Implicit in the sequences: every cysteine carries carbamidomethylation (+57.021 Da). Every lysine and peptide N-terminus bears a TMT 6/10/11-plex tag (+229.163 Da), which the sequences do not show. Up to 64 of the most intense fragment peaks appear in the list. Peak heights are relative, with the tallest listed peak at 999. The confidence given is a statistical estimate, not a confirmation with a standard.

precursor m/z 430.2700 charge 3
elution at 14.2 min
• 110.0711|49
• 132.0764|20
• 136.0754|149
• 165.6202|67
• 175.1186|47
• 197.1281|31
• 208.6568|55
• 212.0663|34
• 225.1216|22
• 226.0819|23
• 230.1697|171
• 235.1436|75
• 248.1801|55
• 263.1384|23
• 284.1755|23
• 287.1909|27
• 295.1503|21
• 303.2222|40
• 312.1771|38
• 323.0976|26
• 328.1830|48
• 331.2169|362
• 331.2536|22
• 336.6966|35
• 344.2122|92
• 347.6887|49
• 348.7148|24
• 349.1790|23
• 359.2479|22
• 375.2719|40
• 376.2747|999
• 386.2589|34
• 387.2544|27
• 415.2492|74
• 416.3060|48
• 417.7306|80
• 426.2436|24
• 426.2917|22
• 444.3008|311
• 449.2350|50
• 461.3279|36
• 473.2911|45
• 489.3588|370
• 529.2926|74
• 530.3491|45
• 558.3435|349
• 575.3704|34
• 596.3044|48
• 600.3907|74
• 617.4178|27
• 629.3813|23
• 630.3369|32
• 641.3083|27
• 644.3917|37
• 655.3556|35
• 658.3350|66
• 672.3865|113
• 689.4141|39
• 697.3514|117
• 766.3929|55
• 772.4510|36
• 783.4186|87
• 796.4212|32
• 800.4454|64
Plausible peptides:
  TLNNQIK (99%)
Calculated mass: 1287.7916 Da | Share of listed intensity explained: 61% | Bond coverage: 6 of 6 | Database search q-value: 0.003 | Protein: Putative GTP binding protein (CTHT_0001700, G0RZ49) | Location: 222-228 | Protein's organism: Chaetomium thermophilum | Measured neutral mass: 1287.788 Da | Residues the ladder does not order: none
Fragment assignments: tag ion (230.17); a1 (303.22); b1 (331.22); y1-NH3 (359.25); y1 (376.27); a2 (416.31); b2-H2O (426.29); b2 (444.30); y2 (489.36); a3 (530.35); b3 (558.34); y3-NH3 (600.39); y3 (617.42); a4 (644.39); b4-NH3 (655.36); b4 (672.39); a5 (772.45); b5-NH3 (783.42); b5 (800.45)

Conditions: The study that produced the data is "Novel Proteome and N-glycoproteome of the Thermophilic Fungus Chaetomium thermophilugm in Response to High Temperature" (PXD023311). Derived from Thermochaetoides thermophila. Sample conditions: strain: CGMCC 3.17990; material: mycelium; medium: CCM medium; time: 3 days growth; temperature: 30, 50 and 55 °C mixed in one TMT set; fraction: 17. Protease for the digest: trypsin. MS instrument: Q Exactive Plus | fragmentation: HCD.